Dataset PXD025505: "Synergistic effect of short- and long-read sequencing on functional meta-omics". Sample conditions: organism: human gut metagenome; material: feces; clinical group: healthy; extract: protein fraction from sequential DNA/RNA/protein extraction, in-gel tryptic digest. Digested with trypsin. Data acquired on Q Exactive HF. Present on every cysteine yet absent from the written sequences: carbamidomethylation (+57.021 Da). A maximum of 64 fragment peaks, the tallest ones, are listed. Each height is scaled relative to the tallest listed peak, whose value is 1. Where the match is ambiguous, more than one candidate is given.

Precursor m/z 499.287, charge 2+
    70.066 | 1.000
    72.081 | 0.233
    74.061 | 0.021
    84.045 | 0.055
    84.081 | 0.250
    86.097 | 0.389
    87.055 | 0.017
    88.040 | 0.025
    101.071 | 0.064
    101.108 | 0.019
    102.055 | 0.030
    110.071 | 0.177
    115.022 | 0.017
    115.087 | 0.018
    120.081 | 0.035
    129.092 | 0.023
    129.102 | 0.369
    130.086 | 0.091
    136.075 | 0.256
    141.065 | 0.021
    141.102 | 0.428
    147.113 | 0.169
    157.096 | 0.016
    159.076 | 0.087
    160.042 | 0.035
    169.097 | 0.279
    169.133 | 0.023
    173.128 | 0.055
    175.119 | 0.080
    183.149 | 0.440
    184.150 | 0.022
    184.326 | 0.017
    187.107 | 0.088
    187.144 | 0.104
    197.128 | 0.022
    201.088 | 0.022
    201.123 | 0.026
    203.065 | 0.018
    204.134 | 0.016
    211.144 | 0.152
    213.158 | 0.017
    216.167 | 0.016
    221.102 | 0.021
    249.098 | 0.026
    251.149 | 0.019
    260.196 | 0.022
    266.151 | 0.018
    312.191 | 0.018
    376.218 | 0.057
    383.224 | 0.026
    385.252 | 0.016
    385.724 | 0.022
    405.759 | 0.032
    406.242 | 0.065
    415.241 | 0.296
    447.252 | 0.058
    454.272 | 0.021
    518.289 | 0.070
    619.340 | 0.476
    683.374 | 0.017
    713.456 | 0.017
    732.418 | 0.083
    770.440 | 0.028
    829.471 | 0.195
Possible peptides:
1. PAPITAAAGTK	almost certain
Chemical formula: C44H76N12O14 | Theoretical neutral mass: 996.5604 Da | Share of listed intensity explained: 74% | Bond coverage: 7 of 10 | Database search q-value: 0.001 | Neutral mass: 996.559 Da | Order not shown by the fragments: P1-A2, A8-T10
Peak identities: 70.07 -> imm(P) | 74.06 -> imm(T) | 84.08 -> imm(K-NH3) | 86.10 -> imm(L/I) | 101.11 -> imm(K) | 129.10 -> y1-H2O+ | 130.09 -> y1-NH3+ | 141.07 -> internal-GT-H2O | 141.10 -> a2+ | 147.11 -> y1+ | 159.08 -> internal-GT | 169.10 -> b2+ | 183.15 -> internal-PI-CO | 211.14 -> internal-PI | 266.15 -> b3+ | 312.19 -> internal-PIT | 376.22 -> y4+ | 406.24 -> y9-H2O++ | 415.24 -> y9++ | 447.25 -> y5+ | 518.29 -> y6+ | 619.34 -> y7+ | 732.42 -> y8+ | 829.47 -> y9+